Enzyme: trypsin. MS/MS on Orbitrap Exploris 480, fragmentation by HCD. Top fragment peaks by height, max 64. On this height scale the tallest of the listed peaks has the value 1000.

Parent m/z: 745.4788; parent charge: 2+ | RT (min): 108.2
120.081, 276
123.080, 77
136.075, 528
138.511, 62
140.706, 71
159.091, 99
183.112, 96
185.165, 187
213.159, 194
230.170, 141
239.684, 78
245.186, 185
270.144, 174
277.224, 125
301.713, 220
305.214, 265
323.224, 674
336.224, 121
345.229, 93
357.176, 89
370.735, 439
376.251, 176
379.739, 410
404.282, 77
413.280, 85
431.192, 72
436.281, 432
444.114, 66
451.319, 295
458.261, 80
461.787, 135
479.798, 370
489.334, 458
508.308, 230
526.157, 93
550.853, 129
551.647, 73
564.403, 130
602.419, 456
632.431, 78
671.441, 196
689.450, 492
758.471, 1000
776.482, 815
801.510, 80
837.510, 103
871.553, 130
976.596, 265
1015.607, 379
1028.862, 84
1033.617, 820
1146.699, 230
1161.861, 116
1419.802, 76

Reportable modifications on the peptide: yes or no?
Yes. Modification list: a TMTpro tag on the N-terminus.

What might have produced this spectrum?
[TMTpro]-ALLSSLSGLVLL (prob. 99%)

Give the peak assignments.
758.471 b5-18 | 1033.617 b8 | 776.482 b5 | 689.450 b4 | 489.334 b2 | 602.419 b3 | 1015.607 b8-18 | 305.214 cleaved tag | 976.596 b7 | 1146.699 b9 | 671.441 b4-18 | 213.159 internal LV | 185.165 internal LV-28 | 245.186 y2 | 376.251 b1 | 871.553 b6-18 | 801.510 y8

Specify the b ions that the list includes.
b1, b2, b3, b4, b5, b7, b8 and b9.